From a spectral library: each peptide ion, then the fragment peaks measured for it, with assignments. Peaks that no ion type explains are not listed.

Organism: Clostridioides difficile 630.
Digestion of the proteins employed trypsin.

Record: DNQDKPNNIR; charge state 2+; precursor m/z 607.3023
358.134 [2] [b3]
371.223 [3] [y6 2+]
456.138 [2] [b4-NH3]
473.163 [7] [b4]
483.760 [2] [y8-H2O 2+]
484.252 [2] [y8-NH3 2+]
516.289 [4] [y4]
541.274 [8] [y9-NH3 2+]
549.788 [27] [y9 2+]
596.316 [2] [y5-NH3]
598.787 [8] [precursor-NH3 2+]
613.344 [97] [y5]
741.438 [69] [y6]
856.464 [16] [y7]
1213.597 [100] [precursor]
Match confidence: 0.99